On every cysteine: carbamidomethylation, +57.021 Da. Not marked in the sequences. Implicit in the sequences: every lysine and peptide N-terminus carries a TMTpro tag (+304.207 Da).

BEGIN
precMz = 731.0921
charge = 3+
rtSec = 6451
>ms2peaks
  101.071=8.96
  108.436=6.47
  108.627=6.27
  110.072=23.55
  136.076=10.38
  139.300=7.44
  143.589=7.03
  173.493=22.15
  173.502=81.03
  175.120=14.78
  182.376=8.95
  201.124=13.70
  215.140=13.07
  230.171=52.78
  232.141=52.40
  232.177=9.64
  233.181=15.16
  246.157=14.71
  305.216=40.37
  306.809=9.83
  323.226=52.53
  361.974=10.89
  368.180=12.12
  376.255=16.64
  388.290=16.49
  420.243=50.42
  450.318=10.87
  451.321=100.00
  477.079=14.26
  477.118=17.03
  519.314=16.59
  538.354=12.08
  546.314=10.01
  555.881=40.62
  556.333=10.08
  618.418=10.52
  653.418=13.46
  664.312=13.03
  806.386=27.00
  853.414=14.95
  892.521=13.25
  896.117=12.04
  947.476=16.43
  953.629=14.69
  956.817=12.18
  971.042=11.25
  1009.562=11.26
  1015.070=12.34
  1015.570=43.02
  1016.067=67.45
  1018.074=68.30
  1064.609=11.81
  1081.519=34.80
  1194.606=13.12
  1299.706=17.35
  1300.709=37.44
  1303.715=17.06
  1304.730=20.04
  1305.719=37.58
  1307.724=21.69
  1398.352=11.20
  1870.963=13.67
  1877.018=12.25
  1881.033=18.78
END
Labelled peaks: 305.216 cleaved tag, 420.243 b1, 451.321 y1, 519.314 b2, 555.881 y4 2+, 853.414 b5, 1081.519 b7, 1194.606 b8
Leading candidate: DVCSSLDLNKK (confidence 0.98)
Chemical formula: C76[13C]21H166N18[15N]6O29S; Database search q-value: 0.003; Species: Mus musculus; Residues the ladder does not order: C3-S5, L6-D7, N9-K10

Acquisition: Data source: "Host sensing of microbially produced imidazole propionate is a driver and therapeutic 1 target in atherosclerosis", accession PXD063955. The sample derives from Mus musculus. For digestion, trypsin was used. For these measurements the instrument was Orbitrap Fusion and fragmentation was done by HCD.